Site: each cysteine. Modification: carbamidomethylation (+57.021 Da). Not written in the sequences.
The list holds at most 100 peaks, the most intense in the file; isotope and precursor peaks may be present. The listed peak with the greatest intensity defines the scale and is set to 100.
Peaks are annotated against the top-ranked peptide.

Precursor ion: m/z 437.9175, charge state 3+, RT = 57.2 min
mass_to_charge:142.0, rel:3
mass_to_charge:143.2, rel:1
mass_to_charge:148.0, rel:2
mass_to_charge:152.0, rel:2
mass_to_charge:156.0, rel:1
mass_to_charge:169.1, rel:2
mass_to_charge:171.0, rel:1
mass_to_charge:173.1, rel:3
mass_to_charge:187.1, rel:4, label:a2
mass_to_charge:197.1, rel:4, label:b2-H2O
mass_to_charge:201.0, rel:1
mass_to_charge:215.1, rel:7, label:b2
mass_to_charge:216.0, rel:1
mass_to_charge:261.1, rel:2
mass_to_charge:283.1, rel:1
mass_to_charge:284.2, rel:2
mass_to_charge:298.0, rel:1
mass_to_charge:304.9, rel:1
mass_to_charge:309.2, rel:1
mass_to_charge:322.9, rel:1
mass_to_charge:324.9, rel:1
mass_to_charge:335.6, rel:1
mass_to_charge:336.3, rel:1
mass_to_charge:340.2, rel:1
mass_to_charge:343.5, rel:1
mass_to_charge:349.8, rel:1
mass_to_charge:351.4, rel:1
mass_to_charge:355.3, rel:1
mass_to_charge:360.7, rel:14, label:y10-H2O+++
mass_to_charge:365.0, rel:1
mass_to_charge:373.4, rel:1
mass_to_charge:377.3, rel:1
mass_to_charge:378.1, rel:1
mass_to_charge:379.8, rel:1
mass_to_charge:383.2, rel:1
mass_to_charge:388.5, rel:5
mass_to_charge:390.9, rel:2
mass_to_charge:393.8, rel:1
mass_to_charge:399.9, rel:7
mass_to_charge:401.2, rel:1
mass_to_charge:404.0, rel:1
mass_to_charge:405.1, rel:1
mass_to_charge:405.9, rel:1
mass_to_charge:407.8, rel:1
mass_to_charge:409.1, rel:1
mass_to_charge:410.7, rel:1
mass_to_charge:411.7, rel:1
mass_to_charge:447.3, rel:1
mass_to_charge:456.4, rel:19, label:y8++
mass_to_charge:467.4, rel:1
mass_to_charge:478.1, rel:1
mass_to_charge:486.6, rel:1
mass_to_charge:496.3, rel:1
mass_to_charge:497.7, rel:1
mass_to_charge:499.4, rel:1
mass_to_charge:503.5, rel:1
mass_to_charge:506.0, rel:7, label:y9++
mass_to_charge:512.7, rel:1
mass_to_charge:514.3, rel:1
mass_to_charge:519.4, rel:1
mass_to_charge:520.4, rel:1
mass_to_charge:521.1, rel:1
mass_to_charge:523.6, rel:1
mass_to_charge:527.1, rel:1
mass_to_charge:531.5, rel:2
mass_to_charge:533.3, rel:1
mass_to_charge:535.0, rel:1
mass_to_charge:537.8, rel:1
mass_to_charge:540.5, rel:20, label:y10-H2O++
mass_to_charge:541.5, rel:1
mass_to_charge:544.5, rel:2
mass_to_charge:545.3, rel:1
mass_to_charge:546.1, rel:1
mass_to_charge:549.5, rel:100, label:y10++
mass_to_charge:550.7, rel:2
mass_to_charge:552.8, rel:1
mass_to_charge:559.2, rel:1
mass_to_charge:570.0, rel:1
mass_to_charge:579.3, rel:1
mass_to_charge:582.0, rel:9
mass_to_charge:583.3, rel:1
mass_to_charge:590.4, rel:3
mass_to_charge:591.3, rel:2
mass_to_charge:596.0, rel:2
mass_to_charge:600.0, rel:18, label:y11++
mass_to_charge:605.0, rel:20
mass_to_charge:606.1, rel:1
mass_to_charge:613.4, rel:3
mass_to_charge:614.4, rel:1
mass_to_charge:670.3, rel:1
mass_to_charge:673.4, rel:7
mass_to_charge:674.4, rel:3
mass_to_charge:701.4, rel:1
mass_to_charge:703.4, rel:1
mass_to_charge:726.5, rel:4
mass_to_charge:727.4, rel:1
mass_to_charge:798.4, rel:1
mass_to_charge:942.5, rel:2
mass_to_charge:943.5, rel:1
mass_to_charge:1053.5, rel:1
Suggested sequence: LTSVIQSSRLAH, probability 0.99
Modifications: none
Molecular formula: C56H98N18O18
Monoisotopic mass: 1310.7306 Da
Error: +0.0 ppm
Precursor neutral mass: 1310.731 Da
Residues whose order the peaks leave open: I5-H12

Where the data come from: The sample was obtained from Schizosaccharomyces pombe OY26. The study compares proteases alternative to trypsin (elastase, AspN, GluC, chymotrypsin, proteinase K), alone or in sequential digestion with trypsin, for protein identification and sequence coverage in fission yeast whole cell lysates. The runs deposited here are replicate digests of one lysate with AspN or GluC. Proteins were proteolysed with Glu-C. Acquisition details: instrument LTQ Orbitrap Elite, fragmentation CID. Fragment m/z values are accurate only to about 0.5.